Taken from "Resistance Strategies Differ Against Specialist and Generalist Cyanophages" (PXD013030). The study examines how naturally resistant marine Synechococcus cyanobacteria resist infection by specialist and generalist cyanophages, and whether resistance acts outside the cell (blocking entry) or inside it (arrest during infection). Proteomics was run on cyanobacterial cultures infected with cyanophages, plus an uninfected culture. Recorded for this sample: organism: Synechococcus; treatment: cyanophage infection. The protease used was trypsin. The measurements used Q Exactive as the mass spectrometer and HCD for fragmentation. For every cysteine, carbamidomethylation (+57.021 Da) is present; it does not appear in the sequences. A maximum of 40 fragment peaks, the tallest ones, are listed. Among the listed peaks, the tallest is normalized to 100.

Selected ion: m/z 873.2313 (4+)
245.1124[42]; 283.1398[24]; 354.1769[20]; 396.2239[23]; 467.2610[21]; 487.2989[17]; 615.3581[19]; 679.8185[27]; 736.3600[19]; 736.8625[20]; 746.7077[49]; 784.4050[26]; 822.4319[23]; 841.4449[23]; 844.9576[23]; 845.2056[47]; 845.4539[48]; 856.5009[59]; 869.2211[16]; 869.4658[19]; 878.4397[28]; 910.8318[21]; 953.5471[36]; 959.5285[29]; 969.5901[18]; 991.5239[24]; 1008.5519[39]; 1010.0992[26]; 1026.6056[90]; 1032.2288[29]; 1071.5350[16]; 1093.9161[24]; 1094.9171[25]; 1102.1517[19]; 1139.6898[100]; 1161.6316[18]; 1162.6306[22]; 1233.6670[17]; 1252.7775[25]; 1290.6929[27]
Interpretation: LPNAAFFGGM(+15.99)GHAALLGTTSLGHIIGIGAIQGLAAR (0.90)
PTMs: oxidation on M10
Formula: C157H253N45O43S
Mass error: +7.1 ppm
Explained intensity: 73%
Cleavages seen: 16 of 35
Order not fixed by the main ion series: N3-A4, F7-A13, G17-H23, G28-I30, G32-R36
Annotated peaks: 1139.6898 is y12; 1026.6056 is y11; 856.5009 is y9; 746.7077 is b23^3+; 845.4539 is y35^4+ 13C2; 845.2056 is y35^4+ 13C; 1008.5519 is y31^3+; 953.5471 is y20^2+; 1032.2288 is y32^3+; 959.5285 is y30^3+; 679.8185 is b14^2+; 784.4050 is b24^3+; 1010.0992 is y21^2+; 1252.7775 is y13; 1093.9161 is y34^3+; 283.1398 is int(PNA); 844.9576 is y35^4+; 396.2239 is b4; 467.2610 is b5; 736.8625 is b15^2+ 13C; 354.1769 is int(PNAA); 615.3581 is y6; 1102.1517 is y23^2+; 736.3600 is b15^2+; 969.5901 is y10; 487.2989 is y5